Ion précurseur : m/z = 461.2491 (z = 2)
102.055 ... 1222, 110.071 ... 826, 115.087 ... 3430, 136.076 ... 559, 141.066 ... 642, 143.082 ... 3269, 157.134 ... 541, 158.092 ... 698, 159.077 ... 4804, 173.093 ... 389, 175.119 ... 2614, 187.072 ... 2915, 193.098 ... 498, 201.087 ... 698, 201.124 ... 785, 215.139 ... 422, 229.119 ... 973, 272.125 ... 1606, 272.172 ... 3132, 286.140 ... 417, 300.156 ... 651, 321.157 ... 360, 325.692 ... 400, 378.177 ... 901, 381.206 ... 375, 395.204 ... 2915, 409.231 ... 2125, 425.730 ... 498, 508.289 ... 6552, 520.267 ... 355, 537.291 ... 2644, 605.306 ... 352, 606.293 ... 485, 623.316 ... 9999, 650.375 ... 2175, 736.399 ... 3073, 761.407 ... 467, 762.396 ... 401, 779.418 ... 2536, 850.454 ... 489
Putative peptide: AAELQHPR (almost certain)
PTMs: none; Monoisotopic mass: 920.4828 Da; Mass error: +0.9 ppm; Backbone bonds with an ion: 7 of 7; Precursor neutral mass: 920.484 Da; Termini: one end was not made by the enzyme; Residues the ladder does not order: none
Ion assignments:
102.055 ... 1222 [immonium E], 110.071 ... 826 [immonium H], 115.087 ... 3430 [a2], 136.076 ... 559 [unknown], 141.066 ... 642 [unknown], 143.082 ... 3269 [b2], 157.134 ... 541 [unknown], 158.092 ... 698 [y1-NH3], 159.077 ... 4804 [unknown], 173.093 ... 389 [int. AE-CO], 175.119 ... 2614 [y1], 187.072 ... 2915 [unknown], 193.098 ... 498 [unknown], 201.087 ... 698 [int. AE], 201.124 ... 785 [unknown], 215.139 ... 422 [unknown], 229.119 ... 973 [unknown], 272.125 ... 1606 [b3], 272.172 ... 3132 [y2], 286.140 ... 417 [unknown], 300.156 ... 651 [unknown], 321.157 ... 360 [unknown], 325.692 ... 400 [y5++], 378.177 ... 901 [unknown], 381.206 ... 375 [y6-H2O++], 395.204 ... 2915 [unknown], 409.231 ... 2125 [y3], 425.730 ... 498 [y7++], 508.289 ... 6552 [unknown], 520.267 ... 355 [y4-NH3], 537.291 ... 2644 [y4], 605.306 ... 352 [unknown], 606.293 ... 485 [unknown], 623.316 ... 9999 [unknown], 650.375 ... 2175 [y5], 736.399 ... 3073 [unknown], 761.407 ... 467 [y6-H2O], 762.396 ... 401 [y6-NH3], 779.418 ... 2536 [y6], 850.454 ... 489 [y7]

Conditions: This sample is of Bombyx mori origin. Conditions of this sample: material: whole animal; time: egg, freshly laid (white); stage: egg. Enzyme: trypsin. Acquisition details: instrument Orbitrap Exploris 480, fragmentation HCD.